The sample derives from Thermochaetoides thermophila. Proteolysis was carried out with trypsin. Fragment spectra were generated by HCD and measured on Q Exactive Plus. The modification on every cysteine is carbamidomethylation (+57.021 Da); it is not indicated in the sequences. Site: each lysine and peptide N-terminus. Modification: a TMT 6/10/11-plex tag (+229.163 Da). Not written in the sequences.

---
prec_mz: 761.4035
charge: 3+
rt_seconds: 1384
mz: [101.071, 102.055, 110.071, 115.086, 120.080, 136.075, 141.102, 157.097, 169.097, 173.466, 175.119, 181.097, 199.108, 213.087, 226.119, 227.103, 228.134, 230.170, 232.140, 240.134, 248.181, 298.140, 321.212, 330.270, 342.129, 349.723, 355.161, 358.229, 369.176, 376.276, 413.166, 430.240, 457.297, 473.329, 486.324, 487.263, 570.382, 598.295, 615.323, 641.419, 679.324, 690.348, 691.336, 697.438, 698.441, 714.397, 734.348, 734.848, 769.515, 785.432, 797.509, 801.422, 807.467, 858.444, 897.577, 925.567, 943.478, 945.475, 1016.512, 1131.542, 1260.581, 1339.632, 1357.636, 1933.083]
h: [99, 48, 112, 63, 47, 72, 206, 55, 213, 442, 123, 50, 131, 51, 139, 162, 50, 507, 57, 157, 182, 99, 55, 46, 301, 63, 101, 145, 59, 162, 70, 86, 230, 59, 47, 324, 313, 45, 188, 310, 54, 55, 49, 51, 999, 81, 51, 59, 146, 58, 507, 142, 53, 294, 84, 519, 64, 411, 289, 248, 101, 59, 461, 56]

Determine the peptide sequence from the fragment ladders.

The precursor has m/z 761.4035 and charge 3+, which gives a neutral mass of 2281.189 Da.

Beginning at water plus a proton (19.018), read the y ions from the C-terminus:
y1 175.119: +156.101 = R
y2 232.140: +57.021 = G
y4 430.240: +198.100 = perhaps P + T (order unknown)
y5 487.263: +57.023 = G
y6 615.323: +128.060 = Q
y7 714.397: +99.074 = V
y8 801.422: +87.025 = S
y9 858.444: +57.022 = G
y10 945.475: +87.031 = S
y11 1016.512: +71.037 = A
y12 1131.542: +115.030 = D
y13 1260.581: +129.039 = E
y14 1357.636: +97.055 = P
Remainder from the last y ion to MH+: 924.56 = a gap, not read here

The b series goes from the N-terminus, and its starting value is a proton (1.007):
b1 358.229: +357.222 = Q with the terminal +229.16
b2 457.297: +99.068 = V
b3 570.382: +113.085 = L/I
b4 641.419: +71.037 = A
b5 698.441: +57.022 = G
b6 797.509: +99.068 = V
b7 925.567: +128.058 = Q

Combined: QVLAGVQPEDASGSVQG(198.100 Da)GR. These steps give only the mass of each gap. L stands for leucine or isoleucine, which have the same mass.

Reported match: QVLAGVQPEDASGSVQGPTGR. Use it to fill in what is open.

- PT: calculated 198.100, observed 198.100
Its calculated mass is 2281.187 Da, and the precursor gives 2281.189.

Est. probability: 0.99
Marked peaks: b5 (698.441); b7 (925.567); tag ion (230.170); b6 (797.509); y14 (1357.636); y10 (945.475); y5 (487.263); b3 (570.382); b4 (641.419); internal PED (342.129); y9 (858.444); y11 (1016.512); y12 (1131.542); b2 (457.297); y6 (615.323); internal PE (227.103); a6 (769.515); b1 (358.229); y8 (801.422); internal QP (226.119); internal PT (199.108); y1 (175.119); internal QPE (355.161); y13 (1260.581); immonium Q (101.071); y4 (430.240); a7 (897.577); y7 (714.397); internal PEDA (413.166); y15-H2O²⁺ iso1 (734.848); y14-H2O (1339.632); y2 (232.140); internal GV (157.097); y14²⁺ (679.324); y15-H2O²⁺ (734.348); internal VQ (228.134); internal PT-H2O (181.097); immonium E (102.055); y6-NH3 (598.295)